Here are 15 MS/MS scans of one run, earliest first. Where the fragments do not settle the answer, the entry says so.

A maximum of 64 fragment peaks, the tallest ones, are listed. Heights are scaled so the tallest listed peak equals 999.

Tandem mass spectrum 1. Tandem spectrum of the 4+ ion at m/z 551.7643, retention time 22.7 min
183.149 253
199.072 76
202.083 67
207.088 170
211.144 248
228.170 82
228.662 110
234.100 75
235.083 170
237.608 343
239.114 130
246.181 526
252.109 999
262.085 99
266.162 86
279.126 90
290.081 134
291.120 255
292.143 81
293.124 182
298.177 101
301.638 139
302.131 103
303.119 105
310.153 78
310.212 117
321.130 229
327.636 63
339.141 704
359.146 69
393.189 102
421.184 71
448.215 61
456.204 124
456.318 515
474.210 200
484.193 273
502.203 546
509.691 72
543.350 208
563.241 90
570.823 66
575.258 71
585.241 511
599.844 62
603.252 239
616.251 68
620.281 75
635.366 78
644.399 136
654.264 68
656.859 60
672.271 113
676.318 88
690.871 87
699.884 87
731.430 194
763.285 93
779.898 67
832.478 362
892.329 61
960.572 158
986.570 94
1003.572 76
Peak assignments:
- y2, 246.181
- y4, 456.318
- y4(2+), 228.662
- y5, 543.350
- y6, 644.399
- y7, 731.430
- y8, 832.478
- y9, 1003.572
- y10(2+), 570.823
- y12(2+), 656.859
- b2, 252.109
- b3, 339.141
- b4, 502.203
- b5, 603.252
- b5(2+), 302.131
- b6, 763.285
- b7, 892.329
- y2-18, 228.170
- b2-18, 234.100
- b2-17, 235.083
- b3-18, 321.130
- b4-18, 484.193
- b5-18, 585.241
- b5-18(2+), 293.124
- a4, 474.210
- a5, 575.258
- internal PI-28, 183.149
- internal NS, 202.083
- internal PI, 211.144
- internal TH, 239.114
- internal TC[Carbamidomethyl], 262.085
- internal C[Carbamidomethyl]E, 290.081
- internal SPI, 298.177
- internal ATH, 310.153
- internal PIV, 310.212
Interpretation: HNSYTC[Carbamidomethyl]EATHK[Carbamyl]TSTSPIVK, probability 80%
Measured neutral mass: 2203.028 Da

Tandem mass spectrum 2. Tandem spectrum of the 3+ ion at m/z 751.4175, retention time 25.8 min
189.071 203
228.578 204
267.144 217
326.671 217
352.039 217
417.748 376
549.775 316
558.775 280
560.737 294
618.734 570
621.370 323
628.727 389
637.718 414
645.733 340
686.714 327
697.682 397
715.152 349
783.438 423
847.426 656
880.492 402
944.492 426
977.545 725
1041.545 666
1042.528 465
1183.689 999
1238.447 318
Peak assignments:
- y7, 847.426
- y8, 944.492
- y9, 1041.545
- b8(2+), 417.748
- b16(2+), 880.492
- internal PKAPQV, 621.370
Interpretation: GRPKAPQVYTIPPPKEQM[Oxidation]AK, probability 40%
Measured neutral mass: 2251.231 Da

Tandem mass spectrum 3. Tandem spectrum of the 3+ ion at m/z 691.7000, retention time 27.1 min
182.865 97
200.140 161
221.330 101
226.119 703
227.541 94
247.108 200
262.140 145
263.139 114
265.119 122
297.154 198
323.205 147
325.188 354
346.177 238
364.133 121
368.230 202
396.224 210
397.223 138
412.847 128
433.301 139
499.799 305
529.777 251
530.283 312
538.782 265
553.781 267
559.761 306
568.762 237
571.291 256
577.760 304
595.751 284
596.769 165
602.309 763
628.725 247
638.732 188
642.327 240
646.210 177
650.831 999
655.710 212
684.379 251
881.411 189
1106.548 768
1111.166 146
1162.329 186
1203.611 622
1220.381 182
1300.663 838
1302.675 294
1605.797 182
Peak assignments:
- y2, 262.140
- y7, 881.411
- y9, 1106.548
- y9(2+), 553.781
- y10, 1203.611
- y10(2+), 602.309
- y11, 1300.663
- y11(2+), 650.831
- b3, 297.154
- b4, 396.224
- b6-18, 642.327
- a4, 368.230
- internal AK, 200.140
- internal PQ, 226.119
- internal YT-18, 247.108
- internal VY, 263.139
- internal YT, 265.119
- internal PQV, 325.188
Interpretation: APQVYTIPPPKEQM[Dioxidation]AKDK, probability 40%
Measured neutral mass: 2072.078 Da

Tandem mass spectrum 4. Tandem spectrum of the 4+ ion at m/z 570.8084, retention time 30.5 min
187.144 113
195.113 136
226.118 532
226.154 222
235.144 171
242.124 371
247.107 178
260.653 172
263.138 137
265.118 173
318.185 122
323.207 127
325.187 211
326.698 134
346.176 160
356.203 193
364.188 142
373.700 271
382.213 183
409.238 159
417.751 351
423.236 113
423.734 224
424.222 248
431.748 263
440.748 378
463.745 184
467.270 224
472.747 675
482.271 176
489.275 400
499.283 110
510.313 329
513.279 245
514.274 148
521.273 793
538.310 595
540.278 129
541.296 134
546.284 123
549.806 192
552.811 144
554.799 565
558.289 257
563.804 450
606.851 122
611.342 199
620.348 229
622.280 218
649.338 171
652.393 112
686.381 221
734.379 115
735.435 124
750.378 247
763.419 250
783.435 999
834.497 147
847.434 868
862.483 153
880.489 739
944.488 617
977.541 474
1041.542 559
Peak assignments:
- y5, 622.280
- y6, 750.378
- y7, 847.434
- y7(2+), 424.222
- y8, 944.488
- y8(2+), 472.747
- y9, 1041.542
- y9(2+), 521.273
- b2, 242.124
- b4, 467.270
- b5, 538.310
- b6(2+), 318.185
- b7, 763.419
- b7(2+), 382.213
- b8, 862.483
- b8(2+), 431.748
- b9(2+), 513.279
- b10(2+), 563.804
- b11(2+), 620.348
- y5-64, 558.289
- y6-64, 686.381
- y7-64, 783.435
- y8-64, 880.489
- y8-64(2+), 440.748
- y8-18(2+), 463.745
- y9-64, 977.541
- y9-64(2+), 489.275
- b5-18(2+), 260.653
- b7-17(2+), 373.700
- b8-17(2+), 423.236
- b10-18(2+), 554.799
- b11-18(2+), 611.342
- a5, 510.313
- a8, 834.497
- internal PP, 195.113
- internal PQ, 226.118
- internal PK, 226.154
- internal VY-28, 235.144
- internal YT-18, 247.107
- internal VY, 263.138
- internal YT, 265.118
- internal PPK, 323.207
- internal PQV, 325.187
- internal VYT-18, 346.176
- internal VYT, 364.188
Interpretation: [Formyl]-GRPKAPQVYTIPPPKEQM[Oxidation]AK, probability 80%
Measured neutral mass: 2279.204 Da

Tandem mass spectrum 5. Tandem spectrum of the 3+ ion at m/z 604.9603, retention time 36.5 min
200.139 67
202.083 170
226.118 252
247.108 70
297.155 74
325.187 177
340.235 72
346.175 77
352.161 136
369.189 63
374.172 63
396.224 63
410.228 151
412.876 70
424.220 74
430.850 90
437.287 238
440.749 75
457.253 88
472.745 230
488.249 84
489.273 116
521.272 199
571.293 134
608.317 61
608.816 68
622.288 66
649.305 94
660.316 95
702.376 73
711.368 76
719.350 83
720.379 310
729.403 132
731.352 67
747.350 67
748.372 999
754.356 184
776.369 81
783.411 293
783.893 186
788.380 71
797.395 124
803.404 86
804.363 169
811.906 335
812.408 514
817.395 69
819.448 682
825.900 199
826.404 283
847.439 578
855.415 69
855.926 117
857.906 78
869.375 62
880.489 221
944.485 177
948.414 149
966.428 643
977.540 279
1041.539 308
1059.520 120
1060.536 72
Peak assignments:
- y6(2+), 374.172
- y12(2+), 776.369
- b6, 747.350
- a6, 719.350
Interpretation: FNIW[Dioxidation]PGYRWDGVDR, probability 15%; alternatively DDSRNTVYLQMNSLR at M+1, probability 10%
Another sequence also explains some of the peaks.
Measured neutral mass: 1811.859 Da

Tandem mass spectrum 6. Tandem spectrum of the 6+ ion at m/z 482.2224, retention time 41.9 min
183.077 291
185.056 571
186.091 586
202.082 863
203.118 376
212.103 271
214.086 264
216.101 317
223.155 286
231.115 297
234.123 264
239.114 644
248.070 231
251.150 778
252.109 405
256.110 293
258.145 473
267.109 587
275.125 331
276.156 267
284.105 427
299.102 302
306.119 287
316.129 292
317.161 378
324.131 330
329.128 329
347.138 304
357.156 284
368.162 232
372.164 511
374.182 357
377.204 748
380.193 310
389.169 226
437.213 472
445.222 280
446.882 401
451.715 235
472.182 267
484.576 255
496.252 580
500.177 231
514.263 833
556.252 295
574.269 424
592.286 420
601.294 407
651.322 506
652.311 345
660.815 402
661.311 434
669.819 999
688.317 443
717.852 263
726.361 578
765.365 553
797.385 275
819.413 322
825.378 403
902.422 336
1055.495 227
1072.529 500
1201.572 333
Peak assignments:
- y2, 276.156
- y3, 377.204
- y4, 514.263
- y5, 651.322
- y6, 765.365
- y7, 902.422
- y7(2+), 451.715
- y9, 1072.529
- y10, 1201.572
- y10(2+), 601.294
- y11(2+), 669.819
- y11(3+), 446.882
- y12(2+), 726.361
- y12(3+), 484.576
- y14(2+), 819.413
- b2, 202.082
- y2-18, 258.145
- y4-18, 496.252
- y5-18(2+), 317.161
- y6-18(2+), 374.182
- y9-17, 1055.495
- y10-18(2+), 592.286
- y11-18(2+), 660.815
- y11-17(2+), 661.311
- y12-17(2+), 717.852
- b2-17, 185.056
- b4-17, 500.177
- internal LH-28, 223.155
- internal HT, 239.114
- internal C[Carbamidomethyl]S, 248.070
- internal LH, 251.150
- internal HN, 252.109
- internal HE, 267.109
- internal HH, 275.125
- internal HEG-18, 306.119
- internal WE, 316.129
- internal HEG, 324.131
- internal C[Carbamidomethyl]SV-18, 329.128
- internal C[Carbamidomethyl]SV, 347.138
- internal LHE, 380.193
- internal HNH, 389.169
- internal LHEG, 437.213
Interpretation: SNWEAGN[Ammonia-loss]TFTC[Carbamidomethyl]SVLHEGLHNHHTEK, probability 30%; alternatively SN[Ammonia-loss]WEAGNTFTC[Carbamidomethyl]SVLHEGLHNHHTEK, probability 30%
The fragments leave the site open.
Measured neutral mass: 2887.291 Da

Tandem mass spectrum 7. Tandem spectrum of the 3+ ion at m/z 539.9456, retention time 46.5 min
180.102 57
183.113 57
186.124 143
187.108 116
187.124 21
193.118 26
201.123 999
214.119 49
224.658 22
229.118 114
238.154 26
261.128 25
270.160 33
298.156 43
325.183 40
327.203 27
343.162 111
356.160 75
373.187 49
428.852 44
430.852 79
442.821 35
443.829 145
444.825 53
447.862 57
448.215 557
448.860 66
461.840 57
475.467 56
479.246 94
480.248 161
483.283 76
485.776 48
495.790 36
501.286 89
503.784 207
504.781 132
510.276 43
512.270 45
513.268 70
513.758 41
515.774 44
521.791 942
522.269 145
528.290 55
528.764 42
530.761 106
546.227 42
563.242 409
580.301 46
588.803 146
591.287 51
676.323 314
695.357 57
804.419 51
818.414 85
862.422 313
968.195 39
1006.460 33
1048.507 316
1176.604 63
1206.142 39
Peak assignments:
- y4, 448.215
- y5, 563.242
- y6, 676.323
- y7, 862.422
- y8, 1048.507
- y9, 1176.604
- y9(2+), 588.803
- y11(2+), 695.357
- b2, 229.118
- b3, 343.162
- y3-18, 373.187
- a2, 201.123
- internal NV-28, 186.124
- internal NV, 214.119
- internal INV, 327.203
- internal NVKW, 528.290
Interpretation: DINVKWK[Carboxymethyl]IDGSER, probability 70%
Measured neutral mass: 1616.815 Da

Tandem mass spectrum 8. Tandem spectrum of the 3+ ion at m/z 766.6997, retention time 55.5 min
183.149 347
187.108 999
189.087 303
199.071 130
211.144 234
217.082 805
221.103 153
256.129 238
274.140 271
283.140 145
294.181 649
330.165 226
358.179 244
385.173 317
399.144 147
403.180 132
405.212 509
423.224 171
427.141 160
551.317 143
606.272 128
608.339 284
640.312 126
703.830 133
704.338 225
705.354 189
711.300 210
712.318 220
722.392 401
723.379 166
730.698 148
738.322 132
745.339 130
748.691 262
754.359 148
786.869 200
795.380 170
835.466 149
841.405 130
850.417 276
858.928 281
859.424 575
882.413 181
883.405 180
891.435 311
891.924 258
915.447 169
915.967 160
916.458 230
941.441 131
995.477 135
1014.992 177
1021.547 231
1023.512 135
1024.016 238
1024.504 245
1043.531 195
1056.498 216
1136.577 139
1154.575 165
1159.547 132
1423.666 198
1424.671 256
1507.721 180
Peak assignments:
- y2, 294.181
- y3, 423.224
- y4, 551.317
- y5, 608.339
- y6, 722.392
- y7, 835.466
- y8, 1021.547
- y14(2+), 891.924
- y17(2+), 1056.498
- b2, 187.108
- b3, 274.140
- b4, 403.180
- y3-18, 405.212
- y6-17, 705.354
- y14-17(2+), 883.405
- b3-18, 256.129
- b4-18, 385.173
- internal SEL, 330.165
- internal PIM[Oxidation], 358.179
Interpretation: SVSELPIM[Oxidation]HQDWLNGKEFK plus an aluminium ion in place of three protons (+23.958 Da), site not determined, probability 85%
Measured neutral mass: 2297.077 Da

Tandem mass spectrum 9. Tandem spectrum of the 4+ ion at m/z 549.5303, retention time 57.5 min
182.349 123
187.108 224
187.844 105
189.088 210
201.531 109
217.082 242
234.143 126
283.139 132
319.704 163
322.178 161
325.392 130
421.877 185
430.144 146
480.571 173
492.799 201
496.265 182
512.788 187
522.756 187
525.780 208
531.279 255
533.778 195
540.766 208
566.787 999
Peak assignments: none made
Interpretation: unknown
Measured neutral mass: 2194.092 Da

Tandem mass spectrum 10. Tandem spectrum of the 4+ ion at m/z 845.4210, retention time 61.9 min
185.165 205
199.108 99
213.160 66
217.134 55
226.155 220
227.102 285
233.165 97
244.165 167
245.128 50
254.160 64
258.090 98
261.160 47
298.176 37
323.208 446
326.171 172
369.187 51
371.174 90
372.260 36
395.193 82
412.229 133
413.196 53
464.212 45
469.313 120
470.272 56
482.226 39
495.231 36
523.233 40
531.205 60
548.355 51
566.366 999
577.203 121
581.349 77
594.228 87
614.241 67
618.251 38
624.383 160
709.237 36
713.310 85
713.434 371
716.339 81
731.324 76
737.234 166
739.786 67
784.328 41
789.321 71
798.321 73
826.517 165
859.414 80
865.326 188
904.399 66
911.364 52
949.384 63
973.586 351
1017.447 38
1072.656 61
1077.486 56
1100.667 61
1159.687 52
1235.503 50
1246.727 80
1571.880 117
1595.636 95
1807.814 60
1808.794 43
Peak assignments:
- y2, 244.165
- y3, 372.260
- y4, 469.313
- y5, 566.366
- y6, 713.434
- y7, 826.517
- y8, 973.586
- y9, 1072.656
- y10, 1159.687
- y11, 1246.727
- y14, 1571.880
- b2, 213.160
- b8, 949.384
- b9, 1077.486
- b15(2+), 904.399
- b17(2+), 1017.447
- y2-18, 226.155
- a2, 185.165
- internal PE-28, 199.108
- internal FP-28, 217.134
- internal PE, 227.102
- internal FI-28, 233.165
- internal FP, 245.128
- internal PR, 254.160
- internal PC[Carbamidomethyl], 258.090
- internal FI, 261.160
- internal TVP, 298.176
- internal PPK, 323.208
- internal VPE, 326.171
- internal PRD, 369.187
- internal PC[Carbamidomethyl]I, 371.174
- internal PC[Carbamidomethyl]IC[Carbamidomethyl], 531.205
- internal PRDC[Trioxidation]G, 577.203
- internal PC[Carbamidomethyl]IC[Carbamidomethyl]TV, 731.324
- internal PRDC[Trioxidation]GC[Carbamidomethyl], 737.234
Interpretation: IVPRDC[Trioxidation]GC[Carbamidomethyl]KPC[Carbamidomethyl]IC[Carbamidomethyl]TVPEVSSVFIFPPKPK, probability 85%
Mods: trioxidation on C6, carbamidomethylation on C8, carbamidomethylation on C11 and carbamidomethylation on C13 | Precursor mass error: -2.8 ppm | Measured neutral mass: 3377.655 Da

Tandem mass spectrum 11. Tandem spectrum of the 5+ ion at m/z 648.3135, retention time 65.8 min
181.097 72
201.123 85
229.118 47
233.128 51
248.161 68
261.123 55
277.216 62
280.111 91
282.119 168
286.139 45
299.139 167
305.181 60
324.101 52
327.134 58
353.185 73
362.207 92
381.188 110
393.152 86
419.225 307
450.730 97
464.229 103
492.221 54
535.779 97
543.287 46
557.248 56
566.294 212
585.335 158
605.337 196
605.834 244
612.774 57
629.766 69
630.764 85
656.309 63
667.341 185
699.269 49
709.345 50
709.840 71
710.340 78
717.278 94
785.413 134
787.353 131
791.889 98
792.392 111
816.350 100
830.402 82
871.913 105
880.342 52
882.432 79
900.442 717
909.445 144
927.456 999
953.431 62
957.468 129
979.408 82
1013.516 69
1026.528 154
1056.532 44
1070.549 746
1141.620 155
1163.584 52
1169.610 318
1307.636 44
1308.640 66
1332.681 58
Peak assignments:
- y2, 248.161
- y3, 305.181
- y4, 362.207
- y5, 419.225
- y6, 566.294
- y7, 667.341
- y8, 830.402
- y9, 927.456
- y9(2+), 464.229
- b2, 201.123
- b5, 585.335
- b7, 785.413
- b8, 900.442
- b8(2+), 450.730
- b10, 1056.532
- y9-18, 909.445
- b8-18, 882.432
- internal VE, 229.118
- internal PY-28, 233.128
- internal PY, 261.123
- internal YY-28, 299.139
- internal YC[Carbamidomethyl], 324.101
- internal YY, 327.134
Interpretation: ISRVEAEDVGVYYC[Carbamidomethyl]AN[Deamidated]LQELPYTFGGGTK, probability 60%; alternatively ISRVEAEDVGVYYC[Carbamidomethyl]ANLQ[Deamidated]ELPYTFGGGTK, probability 15%; alternatively ISRVEAEDVGVYYC[Carbamidomethyl]ANLQELPYTFGGGTK at M+1, probability 15%
The extra dalton could be deamidation or an isotope peak.
Measured neutral mass: 3236.531 Da

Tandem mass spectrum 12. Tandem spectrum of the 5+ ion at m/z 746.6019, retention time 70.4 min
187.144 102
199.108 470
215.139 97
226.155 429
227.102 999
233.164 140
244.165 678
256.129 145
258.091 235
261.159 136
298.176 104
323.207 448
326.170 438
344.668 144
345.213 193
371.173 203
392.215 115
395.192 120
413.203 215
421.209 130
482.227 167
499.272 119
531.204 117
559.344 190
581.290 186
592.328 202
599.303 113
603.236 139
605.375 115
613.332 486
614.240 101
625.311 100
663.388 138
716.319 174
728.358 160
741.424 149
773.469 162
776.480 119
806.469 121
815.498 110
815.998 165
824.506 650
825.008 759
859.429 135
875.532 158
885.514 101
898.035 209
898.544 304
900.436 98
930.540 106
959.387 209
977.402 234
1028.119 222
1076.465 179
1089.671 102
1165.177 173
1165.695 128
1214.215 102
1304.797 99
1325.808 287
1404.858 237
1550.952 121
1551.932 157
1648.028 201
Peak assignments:
- y2, 244.165
- y3, 345.213
- y5, 559.344
- y7, 773.469
- y12, 1325.808
- y14, 1550.952
- y15(2+), 824.506
- y16(2+), 898.035
- y18(2+), 1028.119
- y22(2+), 1214.215
- b5, 603.236
- b6, 716.319
- b8, 977.402
- b9, 1076.465
- y2-18, 226.155
- y15-18(2+), 815.498
- y15-17(2+), 815.998
- b8-18, 959.387
- internal TVP, 298.176
- internal PPK, 323.207
- internal VPE, 326.170
- internal PC[Carbamidomethyl]I, 371.173
- internal PEVS, 413.203
- internal SSVF, 421.209
- internal KPC[Carbamidomethyl]I, 499.272
- internal PC[Carbamidomethyl]IC[Carbamidomethyl], 531.204
- internal PEVSSV, 599.303
- y15(2+) M+1, 825.008
- y16(2+) M+1, 898.544
Interpretation: GC[Carbamidomethyl]KPC[Carbamidomethyl]IC[Carbamidomethyl]TVPEVSSVFIFPPKPKDVLTITLTPK, probability 90%
Mods: carbamidomethylation on C2, carbamidomethylation on C5 and carbamidomethylation on C7 | Precursor mass error: -0.6 ppm | Measured neutral mass: 3727.973 Da | Termini: one end was not made by the enzyme

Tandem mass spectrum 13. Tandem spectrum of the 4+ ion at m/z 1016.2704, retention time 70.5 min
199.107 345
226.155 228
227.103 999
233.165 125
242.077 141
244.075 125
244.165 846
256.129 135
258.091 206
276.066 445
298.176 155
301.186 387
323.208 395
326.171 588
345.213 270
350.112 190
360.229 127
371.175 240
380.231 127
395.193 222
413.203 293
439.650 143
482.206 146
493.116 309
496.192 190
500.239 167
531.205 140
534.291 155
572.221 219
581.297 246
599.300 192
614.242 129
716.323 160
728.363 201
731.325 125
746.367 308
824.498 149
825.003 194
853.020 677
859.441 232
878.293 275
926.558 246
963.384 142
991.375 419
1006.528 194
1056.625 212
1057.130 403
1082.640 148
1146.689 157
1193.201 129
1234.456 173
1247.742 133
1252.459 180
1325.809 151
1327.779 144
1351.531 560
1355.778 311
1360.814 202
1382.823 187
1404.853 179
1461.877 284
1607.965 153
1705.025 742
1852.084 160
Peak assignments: none made
Interpretation: unidentified
Measured neutral mass: 4061.052 Da

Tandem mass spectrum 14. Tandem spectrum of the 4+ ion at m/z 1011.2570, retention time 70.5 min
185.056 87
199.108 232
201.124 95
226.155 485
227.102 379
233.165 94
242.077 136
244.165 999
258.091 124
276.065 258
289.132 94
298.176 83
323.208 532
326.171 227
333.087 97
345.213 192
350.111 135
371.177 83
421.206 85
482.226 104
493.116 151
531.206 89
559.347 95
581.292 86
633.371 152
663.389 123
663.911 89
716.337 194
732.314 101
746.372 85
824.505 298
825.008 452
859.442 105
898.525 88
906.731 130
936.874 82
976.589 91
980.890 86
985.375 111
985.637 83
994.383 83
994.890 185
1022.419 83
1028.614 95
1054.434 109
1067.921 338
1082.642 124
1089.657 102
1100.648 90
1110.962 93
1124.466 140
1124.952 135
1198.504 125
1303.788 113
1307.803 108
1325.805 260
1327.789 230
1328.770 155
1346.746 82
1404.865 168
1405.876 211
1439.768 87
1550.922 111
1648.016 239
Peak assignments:
- y2, 244.165
- y3, 345.213
- y5, 559.347
- y9, 985.637
- y10, 1100.648
- y12, 1325.805
- y15, 1648.016
- y15(2+), 824.505
- b2, 276.065
- b3, 333.087
- b4, 493.116
- b17(2+), 994.383
- b18(2+), 1067.921
- b19(2+), 1124.466
- y2-18, 226.155
- y10-18, 1082.642
- y12-18, 1307.803
- b17-18(2+), 985.375
- internal TVP, 298.176
- internal PPK, 323.208
- internal PC[Carbamidomethyl]I, 371.177
- internal SSVF, 421.206
- internal PC[Carbamidomethyl]IC[Carbamidomethyl], 531.206
- y15(2+) M+1, 825.008
- b17(2+) M+1, 994.890
Interpretation: DC[Carbamidomethyl]GC[Carbamidomethyl]KPC[Carbamidomethyl]IC[Carbamidomethyl]TVPEVSSVFIFPPKPKDVLTITLTPK, carrying a potassium ion in place of a proton (+37.956 Da) at an undetermined site, probability 40%
Measured neutral mass: 4040.999 Da

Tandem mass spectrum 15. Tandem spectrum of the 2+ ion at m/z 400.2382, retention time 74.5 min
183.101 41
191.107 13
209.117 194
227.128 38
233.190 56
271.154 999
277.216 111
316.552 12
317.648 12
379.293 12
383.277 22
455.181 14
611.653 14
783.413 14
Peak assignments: none made
Interpretation: no reliable match
Measured neutral mass: 798.462 Da

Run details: The biological source of the sample is Homo sapiens. The study asks which proteins interact with endogenous CDIN1, a protein mutated in congenital dyserythropoietic anaemia type I, in an erythroid cell line. It also characterises the CDIN1–Codanin-1 complex as an RNA nuclease. Affinity purification mass spectrometry used HUDEP-2 cells with endogenously 3xFLAG-tagged CDIN1, compared against untagged wild-type cells. FLAG-M2 magnetic bead immunoprecipitation; on-bead urea denaturation, TCEP reduction, chloroacetamide alkylation, LysC/trypsin digestion, C18 stage tip cleanup (SP3 for detergent-containing samples); LC-MS/MS on Q Exactive. Sample conditions: strain: HUDEP-2. Proteolysis: trypsin. The measurements used Q Exactive as the mass spectrometer and HCD for fragmentation.